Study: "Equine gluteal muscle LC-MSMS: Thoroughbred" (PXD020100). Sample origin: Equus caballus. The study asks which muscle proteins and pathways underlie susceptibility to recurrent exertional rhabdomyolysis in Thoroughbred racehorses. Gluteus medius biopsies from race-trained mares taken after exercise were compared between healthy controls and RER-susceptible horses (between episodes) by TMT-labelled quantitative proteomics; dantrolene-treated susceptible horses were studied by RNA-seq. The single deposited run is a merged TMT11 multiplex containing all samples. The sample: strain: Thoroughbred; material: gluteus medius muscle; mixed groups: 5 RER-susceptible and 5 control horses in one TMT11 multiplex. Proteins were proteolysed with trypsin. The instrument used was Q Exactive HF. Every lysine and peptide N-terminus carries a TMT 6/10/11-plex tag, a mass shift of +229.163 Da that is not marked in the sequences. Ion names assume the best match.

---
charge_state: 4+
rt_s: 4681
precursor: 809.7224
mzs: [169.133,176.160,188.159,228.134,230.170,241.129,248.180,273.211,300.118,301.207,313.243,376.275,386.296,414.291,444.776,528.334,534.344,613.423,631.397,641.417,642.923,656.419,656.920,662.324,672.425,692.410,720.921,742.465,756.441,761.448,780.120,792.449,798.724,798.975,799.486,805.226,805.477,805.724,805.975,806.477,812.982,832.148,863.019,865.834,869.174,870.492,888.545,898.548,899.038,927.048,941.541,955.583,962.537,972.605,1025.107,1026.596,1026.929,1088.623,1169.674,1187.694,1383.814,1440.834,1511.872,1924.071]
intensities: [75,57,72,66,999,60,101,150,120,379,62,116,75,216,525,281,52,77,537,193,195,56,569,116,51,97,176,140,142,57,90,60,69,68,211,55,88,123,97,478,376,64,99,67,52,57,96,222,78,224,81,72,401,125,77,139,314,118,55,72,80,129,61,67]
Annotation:
y1	376.275
y3	534.344
y4	631.397
y6	888.545
y6++	444.776
y8	1088.623
y9	1187.694
y11	1383.814
y11++	692.410
y12	1440.834
y12++	720.921
y13	1511.872
y13++	756.441
y14++	812.982
y15++	870.492
y17	1924.071
y17++	962.537
y19++	1169.674
y19+++	780.120
y21+++	832.148
y22+++	865.834
y24+++	941.541
b1	301.207
b2	414.291
b3	528.334
b4	641.417
b5	742.465
b6	799.486
b7	898.548
b8	955.583
b9++	656.920
b12++	806.477
b13++	863.019
b15++	927.048
b17++	1025.107
b22+++	869.174
a1	273.211
a2	386.296
a4	613.423
precursor-H2O++++	805.226
precursor-NH3++++	805.477
int(IN)	228.134
int(PSD)	300.118
cleaved tag	230.170
precursor-NH3++++ 13C	805.724
precursor-NH3++++ 13C2	805.975
Peptide candidates:
* AINLTGVGKPSDLAGPVVAETRPGTK [99%]
Mods: only the fixed ones; Elemental formula: C135[13C]12H250N35[15N]3O42; Calculated mass: 3234.8908 Da; Explained intensity: 83%; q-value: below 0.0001; Protein: Myomesin-1 (MYOM1, A0A9L0SLX0); Measured neutral mass: 3234.860 Da